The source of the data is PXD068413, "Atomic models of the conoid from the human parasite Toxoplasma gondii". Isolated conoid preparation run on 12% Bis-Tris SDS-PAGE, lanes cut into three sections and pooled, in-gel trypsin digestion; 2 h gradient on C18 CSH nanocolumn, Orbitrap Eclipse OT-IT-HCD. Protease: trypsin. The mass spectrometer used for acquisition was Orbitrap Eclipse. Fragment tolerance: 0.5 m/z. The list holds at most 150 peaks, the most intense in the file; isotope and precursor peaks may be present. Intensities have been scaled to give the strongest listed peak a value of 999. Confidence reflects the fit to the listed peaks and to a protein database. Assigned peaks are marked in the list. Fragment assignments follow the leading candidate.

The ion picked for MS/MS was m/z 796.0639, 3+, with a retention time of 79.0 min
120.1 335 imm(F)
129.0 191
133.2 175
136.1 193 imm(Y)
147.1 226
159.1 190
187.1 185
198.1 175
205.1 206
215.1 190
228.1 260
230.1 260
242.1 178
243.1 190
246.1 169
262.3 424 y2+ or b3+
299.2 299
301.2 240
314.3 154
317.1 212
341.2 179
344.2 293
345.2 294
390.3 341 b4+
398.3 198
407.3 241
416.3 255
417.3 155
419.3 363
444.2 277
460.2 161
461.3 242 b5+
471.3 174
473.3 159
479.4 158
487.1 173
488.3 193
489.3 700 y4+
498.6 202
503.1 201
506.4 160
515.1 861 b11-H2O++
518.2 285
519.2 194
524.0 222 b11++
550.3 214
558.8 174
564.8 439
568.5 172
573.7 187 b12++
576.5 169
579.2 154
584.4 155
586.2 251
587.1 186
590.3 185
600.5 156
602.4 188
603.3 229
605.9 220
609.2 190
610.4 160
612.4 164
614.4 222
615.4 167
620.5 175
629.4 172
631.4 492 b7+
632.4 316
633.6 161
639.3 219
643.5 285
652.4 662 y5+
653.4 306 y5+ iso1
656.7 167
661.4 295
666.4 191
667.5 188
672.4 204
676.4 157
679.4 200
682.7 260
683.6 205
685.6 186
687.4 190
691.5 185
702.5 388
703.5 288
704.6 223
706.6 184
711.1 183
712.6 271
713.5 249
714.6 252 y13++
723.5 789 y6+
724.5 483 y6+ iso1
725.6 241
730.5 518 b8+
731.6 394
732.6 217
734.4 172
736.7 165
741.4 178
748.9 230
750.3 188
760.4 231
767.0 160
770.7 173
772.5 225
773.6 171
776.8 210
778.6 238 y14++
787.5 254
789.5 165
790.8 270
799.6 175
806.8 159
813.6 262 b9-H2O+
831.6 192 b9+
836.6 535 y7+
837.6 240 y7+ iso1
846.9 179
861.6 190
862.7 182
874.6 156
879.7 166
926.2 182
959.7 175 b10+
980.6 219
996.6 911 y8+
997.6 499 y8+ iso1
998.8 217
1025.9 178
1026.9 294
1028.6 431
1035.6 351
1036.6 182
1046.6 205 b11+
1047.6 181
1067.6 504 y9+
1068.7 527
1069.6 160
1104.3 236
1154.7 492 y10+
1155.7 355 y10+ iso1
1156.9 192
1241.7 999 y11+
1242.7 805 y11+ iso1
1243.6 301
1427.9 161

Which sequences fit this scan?
FGGQAGLVTQSVSSAC(cam)LAYNLDK
Match probability: 0.99

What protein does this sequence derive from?
Clu domain-containing protein (TGME49_240380, S8F7I2), residues 4909 to 4931.

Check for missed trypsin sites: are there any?
None were missed.

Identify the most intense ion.
m/z 1241.7 is due to y11+, that is, the last 11 residues (SSACLAYNLDK), charge 1+.

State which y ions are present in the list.
y4, y5, y6, y7, y8, y9, y10, y11, y13 and y14.